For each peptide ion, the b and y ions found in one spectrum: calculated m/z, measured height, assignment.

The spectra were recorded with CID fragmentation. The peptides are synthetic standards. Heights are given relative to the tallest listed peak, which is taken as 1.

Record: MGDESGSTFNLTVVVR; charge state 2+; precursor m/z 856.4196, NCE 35
274.19 0.16 "y2" | 304.10 0.09 "b3" | 373.26 0.73 "y3" | 433.14 0.18 "b4" | 472.32 0.42 "y4"
474.29 0.02 "y8²⁺" | 520.17 0.16 "b5" | 568.33 0.02 "y10²⁺" | 573.37 1.00 "y5" | 577.19 0.09 "b6"
640.35 0.04 "y12²⁺" | 664.22 0.16 "b7" | 686.46 0.42 "y6" | 704.88 0.09 "y13²⁺" | 762.39 0.09 "y14²⁺"
765.27 0.18 "b8" | 800.50 0.96 "y7" | 912.34 0.20 "b9" | 947.57 0.89 "y8" | 1026.38 0.11 "b10"
1048.61 0.76 "y9" | 1135.65 0.60 "y10" | 1139.47 0.33 "b11" | 1192.67 0.73 "y11" | 1240.52 0.20 "b12"
1279.70 0.58 "y12" | 1339.58 0.27 "b13" | 1408.74 0.07 "y13" | 1438.65 0.11 "b14" | 1537.72 0.22 "b15"

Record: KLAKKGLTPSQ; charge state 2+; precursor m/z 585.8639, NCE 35
234.11 0.10 "y2" | 313.22 0.10 "b3" | 331.16 0.65 "y3" | 432.21 0.25 "y4" | 441.32 0.20 "b4"
465.27 0.10 "y9²⁺" | 469.31 0.10 "b9²⁺" | 512.83 0.70 "b10²⁺" | 521.82 1.00 "y10²⁺" | 545.29 0.25 "y5"
569.41 0.30 "b5" | 626.43 0.10 "b6" | 730.41 0.25 "y7" | 739.52 0.40 "b7" | 840.57 0.95 "b8"
858.50 0.15 "y8" | 929.54 0.40 "y9" | 1024.65 0.20 "b10" | 1042.63 0.25 "y10"

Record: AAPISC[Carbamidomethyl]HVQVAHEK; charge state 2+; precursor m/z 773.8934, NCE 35
413.21 0.04 "y3" | 484.25 0.09 "y4" | 583.32 0.04 "y5" | 597.79 0.09 "y10²⁺" | 600.28 0.02 "b6"
636.32 0.03 "b12²⁺" | 700.84 0.13 "b13²⁺" | 702.86 1.00 "y12²⁺" | 711.38 0.08 "y6" | 737.34 0.05 "b7"
738.37 0.07 "y13²⁺" | 810.45 0.06 "y7" | 836.41 0.06 "b8" | 947.51 0.07 "y8" | 964.47 0.04 "b9"
1063.54 0.09 "b10" | 1107.54 0.06 "y9" | 1134.57 0.08 "b11" | 1194.57 0.10 "y10" | 1271.63 0.04 "b12"
1307.65 0.01 "y11" | 1404.71 0.01 "y12"

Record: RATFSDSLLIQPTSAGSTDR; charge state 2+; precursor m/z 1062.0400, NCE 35
535.25 0.02 "y5" | 563.29 0.03 "b5" | 606.28 0.06 "y6" | 678.32 0.83 "b6" | 693.32 0.02 "y7"
765.35 0.02 "b7" | 794.36 0.02 "y8" | 878.44 0.04 "b8" | 891.42 0.17 "y9" | 897.95 0.02 "y17²⁺"
974.98 0.03 "b19²⁺" | 991.52 0.08 "b9" | 1019.48 0.07 "y10" | 1104.60 0.15 "b10" | 1132.56 0.05 "y11"
1232.66 0.19 "b11" | 1245.64 0.05 "y12" | 1358.73 0.04 "y13" | 1430.76 0.03 "b13" | 1445.76 1.00 "y14"
1517.80 0.02 "b14" | 1560.79 0.03 "y15" | 1588.83 0.02 "b15" | 1645.85 0.01 "b16" | 1647.82 0.01 "y16"
1794.89 0.01 "y17" | 1895.93 0.02 "y18" | 1948.96 0.18 "b19" | 1966.97 0.04 "y19"

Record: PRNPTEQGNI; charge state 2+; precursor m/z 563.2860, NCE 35
246.14 0.06 "y2" | 254.16 0.22 "b2" | 303.17 0.07 "y3" | 368.20 0.26 "b3" | 412.21 0.17 "b7²⁺"
431.22 0.24 "y4" | 440.72 0.09 "b8²⁺" | 465.26 0.02 "b4" | 497.74 1.00 "b9²⁺" | 695.35 0.67 "b6"
758.37 0.19 "y7" | 823.41 0.43 "b7" | 872.41 0.15 "y8" | 880.43 0.19 "b8" | 994.47 0.06 "b9"

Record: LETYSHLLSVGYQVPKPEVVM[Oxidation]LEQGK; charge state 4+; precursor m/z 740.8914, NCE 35
243.13 0.03 "b2" | 332.19 0.02 "y3" | 344.18 0.01 "b3" | 361.18 0.02 "y6²⁺" | 410.72 0.07 "y7²⁺"
457.58 0.02 "y12³⁺" | 461.24 0.05 "y4" | 479.26 0.03 "b8²⁺" | 490.61 0.02 "y13³⁺" | 507.24 0.01 "b4"
522.77 0.02 "b9²⁺" | 533.29 0.02 "y14³⁺" | 572.31 0.03 "b10²⁺" | 573.30 0.05 "y10²⁺" | 574.32 0.14 "y5"
587.65 0.08 "y15³⁺" | 600.82 0.05 "b11²⁺" | 606.65 0.03 "y16³⁺" | 637.34 0.11 "y11²⁺" | 638.34 0.03 "b17³⁺"
639.68 0.10 "y17³⁺" | 668.69 0.06 "y18³⁺" | 681.36 0.01 "b18³⁺" | 682.35 0.07 "b12²⁺" | 685.87 1.00 "y12²⁺"
706.38 0.04 "y19³⁺" | 714.38 0.05 "b19³⁺" | 721.35 0.21 "y6" | 731.34 0.03 "b6" | 746.38 0.04 "b13²⁺"
747.40 0.03 "b20³⁺" | 795.91 0.29 "b14²⁺" | 799.43 0.37 "y14²⁺" | 818.77 0.04 "y22³⁺" | 820.42 0.06 "y7"
834.11 0.03 "b22³⁺" | 844.42 0.07 "b7" | 873.13 0.10 "y23³⁺" | 877.12 0.06 "b23³⁺" | 880.97 0.34 "y15²⁺"
906.81 0.97 "y24³⁺" | 908.49 0.09 "b16²⁺" | 909.48 0.64 "y16²⁺" | 919.49 0.03 "y8" | 938.82 0.04 "b25³⁺"
949.82 0.06 "y25³⁺" | 957.50 0.10 "b8" | 959.01 0.09 "y17²⁺" | 1002.53 0.22 "y18²⁺" | 1021.53 0.04 "b18²⁺"
1044.54 0.06 "b9" | 1059.07 0.03 "y19²⁺" | 1071.07 0.18 "b19²⁺" | 1115.61 0.02 "y20²⁺" | 1120.60 0.07 "b20²⁺"
1143.60 0.07 "b10" | 1145.59 0.09 "y10" | 1194.12 0.02 "b21²⁺" | 1200.63 0.06 "b11" | 1250.66 0.02 "b22²⁺"
1363.69 0.02 "b12" | 1590.82 0.01 "b14"

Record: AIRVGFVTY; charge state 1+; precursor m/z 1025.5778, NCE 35
341.23 0.49 "b3" | 382.20 0.01 "y3" | 440.30 0.14 "b4" | 497.32 0.16 "b5" | 529.27 0.03 "y4"
586.29 0.03 "y5" | 644.39 0.44 "b6" | 685.36 0.09 "y6" | 743.46 0.61 "b7" | 841.46 0.38 "y7"
844.50 1.00 "b8" | 954.54 0.12 "y8"

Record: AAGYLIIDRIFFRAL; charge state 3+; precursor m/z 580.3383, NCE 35
327.19 0.02 "y5²⁺" | 363.17 0.04 "b4" | 383.73 0.02 "y6²⁺" | 461.78 0.04 "y7²⁺" | 476.25 0.07 "b5"
487.28 0.11 "b9²⁺" | 506.31 0.08 "y4" | 519.30 0.08 "y8²⁺" | 543.82 0.16 "b10²⁺" | 575.84 0.03 "y9²⁺"
589.33 0.02 "b6" | 617.35 0.03 "b11²⁺" | 632.38 0.38 "y10²⁺" | 653.38 0.17 "y5" | 688.92 0.46 "y11²⁺"
690.89 0.02 "b12²⁺" | 702.42 0.02 "b7" | 766.46 0.03 "y6" | 768.94 0.01 "b13²⁺" | 770.46 0.10 "y12²⁺"
798.97 1.00 "y13²⁺" | 804.46 0.03 "b14²⁺" | 834.49 0.07 "y14²⁺" | 973.55 0.04 "b9" | 1086.63 0.01 "b10"

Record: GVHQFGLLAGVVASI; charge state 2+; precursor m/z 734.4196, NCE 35
219.13 0.06 "y2" | 290.17 0.09 "y3" | 294.16 0.01 "b3" | 370.20 0.01 "b7²⁺" | 389.24 0.13 "y4"
422.21 0.03 "b4" | 462.26 0.03 "b9²⁺" | 488.31 0.04 "y5" | 490.77 0.09 "b10²⁺" | 540.30 0.37 "b11²⁺"
545.33 0.10 "y6" | 569.28 0.25 "b5" | 589.84 0.37 "b12²⁺" | 616.37 0.22 "y7" | 625.36 0.49 "b13²⁺"
626.30 0.31 "b6" | 656.37 0.05 "y13²⁺" | 668.87 1.00 "b14²⁺" | 705.91 0.47 "y14²⁺" | 739.39 0.05 "b7"
842.53 0.01 "y9" | 852.47 0.25 "b8" | 899.56 0.03 "y10" | 923.51 0.32 "b9" | 980.53 0.11 "b10"
1046.62 0.03 "y11" | 1079.60 0.76 "b11" | 1178.67 0.41 "b12" | 1249.71 0.14 "b13" | 1336.74 0.01 "b14"